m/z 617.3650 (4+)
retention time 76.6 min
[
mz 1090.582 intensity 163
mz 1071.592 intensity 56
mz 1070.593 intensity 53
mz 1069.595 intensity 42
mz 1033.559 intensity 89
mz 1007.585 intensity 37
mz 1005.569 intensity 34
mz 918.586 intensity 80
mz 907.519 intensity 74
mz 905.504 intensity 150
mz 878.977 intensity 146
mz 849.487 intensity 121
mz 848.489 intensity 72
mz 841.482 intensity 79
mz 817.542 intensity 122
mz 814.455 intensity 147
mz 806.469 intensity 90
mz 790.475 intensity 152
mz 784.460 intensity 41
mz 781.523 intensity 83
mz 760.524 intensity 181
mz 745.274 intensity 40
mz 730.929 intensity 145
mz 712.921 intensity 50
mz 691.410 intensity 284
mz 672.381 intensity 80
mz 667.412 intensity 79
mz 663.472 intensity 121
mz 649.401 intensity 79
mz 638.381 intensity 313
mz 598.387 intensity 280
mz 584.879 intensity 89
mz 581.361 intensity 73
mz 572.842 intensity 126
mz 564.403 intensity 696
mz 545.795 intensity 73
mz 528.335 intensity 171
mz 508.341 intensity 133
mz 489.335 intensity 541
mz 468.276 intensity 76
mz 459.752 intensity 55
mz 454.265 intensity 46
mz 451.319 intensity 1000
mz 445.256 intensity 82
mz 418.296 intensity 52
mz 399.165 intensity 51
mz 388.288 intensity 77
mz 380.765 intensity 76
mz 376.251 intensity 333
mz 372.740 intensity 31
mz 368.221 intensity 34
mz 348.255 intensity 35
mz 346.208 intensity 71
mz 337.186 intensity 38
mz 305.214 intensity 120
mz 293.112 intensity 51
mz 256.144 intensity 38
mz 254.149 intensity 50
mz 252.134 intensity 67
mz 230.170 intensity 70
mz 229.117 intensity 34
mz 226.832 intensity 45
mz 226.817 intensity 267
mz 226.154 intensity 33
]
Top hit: (+304.21)-YLGPATVYEIK(+304.21)DGK(+304.21) [almost certain, 99%]
Mods: a TMTpro tag on the N-terminus, a TMTpro tag on K11 and a TMTpro tag on K14
Chemical formula: C96[13C]21H187N19[15N]6O31
Explained intensity: 29%
Bond coverage: 11 of 13
From protein: Uncharacterized protein (Bd0991, Q6MP73)
Residues: 173-186
Measured neutral mass: 2465.431 Da
Residues whose order the peaks leave open: P4-A5, K11-D12
Matched peaks: y1 (451.319) | y2 (508.341) | y4++ (528.335) | y5++ (584.879) | y6++ (649.401) | y7++ (730.929) | b1 (468.276) | b2 (581.361) | b3 (638.381) | b5 (806.469) | b6 (907.519) | tag ion (305.214)

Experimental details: Organism: Bdellovibrio bacteriovorus HD100. The sample: strain: HD100 and K-12 MG1655; material: cell pellet; genotype: wild type; medium: Ca/HEPES buffer. Proteolytic enzyme: trypsin. Measured on Orbitrap Fusion Lumos.